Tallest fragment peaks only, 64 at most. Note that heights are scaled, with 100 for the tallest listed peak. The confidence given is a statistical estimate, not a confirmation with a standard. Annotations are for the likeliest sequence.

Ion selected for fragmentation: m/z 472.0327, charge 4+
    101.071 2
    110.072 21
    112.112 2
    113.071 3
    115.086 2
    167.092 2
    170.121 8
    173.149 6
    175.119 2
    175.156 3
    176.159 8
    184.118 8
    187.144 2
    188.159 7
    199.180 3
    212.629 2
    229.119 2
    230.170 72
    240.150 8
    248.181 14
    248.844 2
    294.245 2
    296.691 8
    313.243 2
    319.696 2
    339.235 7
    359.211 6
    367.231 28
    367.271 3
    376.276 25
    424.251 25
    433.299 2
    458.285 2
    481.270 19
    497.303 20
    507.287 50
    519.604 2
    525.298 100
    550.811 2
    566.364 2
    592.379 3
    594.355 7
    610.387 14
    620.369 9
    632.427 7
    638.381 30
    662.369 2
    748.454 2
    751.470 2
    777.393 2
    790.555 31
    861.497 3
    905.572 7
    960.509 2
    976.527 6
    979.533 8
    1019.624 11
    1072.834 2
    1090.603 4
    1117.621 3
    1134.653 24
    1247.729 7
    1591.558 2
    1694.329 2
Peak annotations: b3 (525.298), intact tag (230.170), b3-H2O (507.287), y3 (790.555), b4 (638.381), b1 (367.231), b2 (424.251), y1 (376.276), y6 (1134.653), H immonium (110.072), a3 (497.303), a4 (610.387), y5 (1019.624), b4-H2O (620.369), b1²⁺ (184.118), y4 (905.572), a1 (339.235), y7 (1247.729), y6-NH3 (1117.621), y2²⁺ (367.271), b5 (751.470), LD internal (229.119), b2²⁺ (212.629), b4²⁺ (319.696)
Proposed sequence: [TMT6plex]-HGTLLDNDGK[TMT6plex]K[TMT6plex]
Estimated confidence: 99%
PTMs: a TMT 6/10/11-plex tag on the N-terminus, a TMT 6/10/11-plex tag on K10 and a TMT 6/10/11-plex tag on K11
Formula: C74[13C]12H144N19[15N]3O24
Mass error: -1.1 ppm
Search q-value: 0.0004
Protein's organism: Homo sapiens
Observed mass: 1884.102 Da
Order not shown by the fragments: none

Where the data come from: Species: Homo sapiens. Sample details: material: lysate mix of HEK293, K-562, HepG2 cells and placenta; method: kinobeads pull-down, TMT labelled. The peptides result from digestion with trypsin.